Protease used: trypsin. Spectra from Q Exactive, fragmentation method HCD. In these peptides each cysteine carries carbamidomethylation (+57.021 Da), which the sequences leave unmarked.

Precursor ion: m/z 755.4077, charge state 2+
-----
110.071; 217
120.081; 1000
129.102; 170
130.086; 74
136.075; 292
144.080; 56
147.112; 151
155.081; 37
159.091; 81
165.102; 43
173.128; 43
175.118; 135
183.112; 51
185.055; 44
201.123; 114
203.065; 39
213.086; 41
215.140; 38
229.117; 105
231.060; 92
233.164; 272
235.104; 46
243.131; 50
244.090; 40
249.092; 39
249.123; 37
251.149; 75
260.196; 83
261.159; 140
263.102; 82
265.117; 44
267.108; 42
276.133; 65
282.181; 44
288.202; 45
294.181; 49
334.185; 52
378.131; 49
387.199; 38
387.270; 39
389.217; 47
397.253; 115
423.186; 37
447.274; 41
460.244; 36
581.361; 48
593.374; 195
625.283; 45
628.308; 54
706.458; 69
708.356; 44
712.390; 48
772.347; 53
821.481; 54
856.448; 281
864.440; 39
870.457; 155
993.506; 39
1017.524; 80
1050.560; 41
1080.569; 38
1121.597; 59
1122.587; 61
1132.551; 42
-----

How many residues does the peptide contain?
A total of 13 residues.

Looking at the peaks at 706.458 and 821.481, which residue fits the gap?
They sit 115.023 apart, and that matches aspartate (D) (residue mass 115.027).

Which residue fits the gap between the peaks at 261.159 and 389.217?
The residue mass of glutamine (Q) is 128.059, which matches the gap of 128.058.

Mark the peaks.
147.112 y1+; 260.196 y2+; 397.253 y3+; 593.374 y5+; 706.458 y6+; 821.481 y7+; 1050.560 y9+; 1121.597 y10+; 261.159 b2+; 389.217 b3+; 129.102 y1-H2O+; 130.086 y1-NH3+; 233.164 a2+; 201.123 DL-CO internal; 229.117 DL internal; 251.149 HL internal; 276.133 FQ internal; 334.185 PVH internal; 110.071 imm(H); 120.081 imm(F)

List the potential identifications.
* IFQADNDLPVHLK (almost certain, 99%)